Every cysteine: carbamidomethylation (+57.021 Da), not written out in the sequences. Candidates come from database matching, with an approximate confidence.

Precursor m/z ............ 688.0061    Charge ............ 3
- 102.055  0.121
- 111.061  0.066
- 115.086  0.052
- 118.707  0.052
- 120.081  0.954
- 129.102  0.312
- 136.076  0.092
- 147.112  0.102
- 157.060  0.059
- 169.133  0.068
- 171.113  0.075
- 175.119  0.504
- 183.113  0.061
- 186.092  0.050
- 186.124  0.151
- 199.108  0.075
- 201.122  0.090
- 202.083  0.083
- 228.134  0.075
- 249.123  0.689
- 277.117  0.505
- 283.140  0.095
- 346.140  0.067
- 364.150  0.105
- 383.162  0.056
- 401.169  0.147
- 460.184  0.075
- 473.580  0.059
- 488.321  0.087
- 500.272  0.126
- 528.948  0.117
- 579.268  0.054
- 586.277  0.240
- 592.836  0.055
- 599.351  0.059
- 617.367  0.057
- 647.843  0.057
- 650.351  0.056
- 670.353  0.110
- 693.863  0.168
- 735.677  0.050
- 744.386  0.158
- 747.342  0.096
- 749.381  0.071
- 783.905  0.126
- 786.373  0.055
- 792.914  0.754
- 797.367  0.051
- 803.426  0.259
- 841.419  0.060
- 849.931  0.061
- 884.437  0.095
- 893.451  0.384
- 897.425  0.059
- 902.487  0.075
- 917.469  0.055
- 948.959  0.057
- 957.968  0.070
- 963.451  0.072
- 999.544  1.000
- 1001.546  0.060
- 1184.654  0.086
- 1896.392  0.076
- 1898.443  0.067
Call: FESNPTSDGKPVDAESLLR
ID confidence: 99%
Not ruled out: nothing close
Modified residues: none | Elemental formula: C88H140N24O33 | Calculated mass: 2061.0015 Da | Error: -2.4 ppm | Share of listed intensity explained: 76% | Backbone bonds with an ion: 14 of 18 | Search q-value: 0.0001 | Precursor neutral mass: 2060.996 Da
Fragment annotation: 102.055 [immonium E]; 120.081 [immonium F]; 171.113 [PT-CO internal]; 175.119 [y1]; 183.113 [SL-H2O internal]; 186.124 [GK internal]; 199.108 [PT internal]; 201.122 [SL internal]; 202.083 [SN internal]; 249.123 [a2]; 277.117 [b2]; 346.140 [b3-H2O]; 364.150 [b3]; 401.169 [PTSD internal]; 460.184 [b4-H2O]; 488.321 [y4]; 500.272 [y9²⁺]; 592.836 [y11²⁺]; 599.351 [y5-H2O]; 617.367 [y5]; 650.351 [y12²⁺]; 693.863 [y13²⁺]; 744.386 [y14²⁺]; 783.905 [y15-H2O²⁺]; 792.914 [y15²⁺]; 803.426 [y7]; 841.419 [y16-NH3²⁺]; 849.931 [y16²⁺]; 884.437 [y17-H2O²⁺]; 893.451 [y17²⁺]; 902.487 [y8]; 948.959 [y18-H2O²⁺]; 957.968 [y18²⁺]; 999.544 [y9]; 1184.654 [y11]

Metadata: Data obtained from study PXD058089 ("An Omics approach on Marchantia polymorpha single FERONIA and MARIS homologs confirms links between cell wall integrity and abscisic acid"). Sample from Marchantia polymorpha. Recorded for this sample: run type: fraction series; material: thallus with rhizoids; pooled conditions: Tak-1, Tak-2, Mpfer-1, Mpmri-1; extract: strong cation exchange fractionation; fraction: SCX fraction 7. Enzymatic digestion was performed using trypsin. Instrument: Q Exactive Plus, HCD.